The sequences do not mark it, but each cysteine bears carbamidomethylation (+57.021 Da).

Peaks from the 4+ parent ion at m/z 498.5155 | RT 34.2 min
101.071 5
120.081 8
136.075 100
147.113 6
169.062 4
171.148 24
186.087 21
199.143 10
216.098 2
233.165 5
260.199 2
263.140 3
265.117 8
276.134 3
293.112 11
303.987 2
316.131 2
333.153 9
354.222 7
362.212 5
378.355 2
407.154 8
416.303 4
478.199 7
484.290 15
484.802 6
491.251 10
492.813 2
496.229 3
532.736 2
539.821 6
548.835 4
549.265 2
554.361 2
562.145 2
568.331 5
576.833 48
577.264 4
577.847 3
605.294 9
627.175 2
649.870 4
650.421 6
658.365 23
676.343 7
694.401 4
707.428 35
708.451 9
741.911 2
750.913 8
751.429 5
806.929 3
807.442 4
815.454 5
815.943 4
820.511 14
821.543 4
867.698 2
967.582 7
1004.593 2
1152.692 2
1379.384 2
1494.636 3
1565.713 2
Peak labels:
- 136.075: Imm-Y
- 576.833: y10^2
- 707.428: y6
- 171.148: a2
- 658.365: y11^2
- 186.087: internal-NA
- 484.290: y8^2
- 820.511: y7
- 293.112: internal-YE
- 199.143: b2
- 491.251: b4
- 605.294: b5
- 333.153: internal-GQF
- 750.913: y13^2
- 265.117: internal-YE-28
- 407.154: internal-YEN
- 120.081: Imm-F
- 967.582: y8
- 676.343: b6
- 354.222: y6^2
- 539.821: y9-17^2
- 650.421: y5
- 147.113: y1
- 568.331: y10-17^2
- 362.212: b3
- 101.071: Imm-Q
- 416.303: y3
- 276.134: internal-QF
- 263.140: internal-VY
- 806.929: y14-17^2
- 260.199: y2
Sequence: VVYENAYGQFIGPHRIK - 99%
PTMs: none | Monoisotopic mass: 1990.0425 Da | Mass error: -4.8 ppm | Matched intensity: 79% | Cleavages seen: 13 of 16 | Protein's organism: Homo sapiens | Precursor neutral mass: 1990.033 Da

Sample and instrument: Sample from Homo sapiens. Cleavage enzyme: trypsin. Fragment ions were generated by HCD.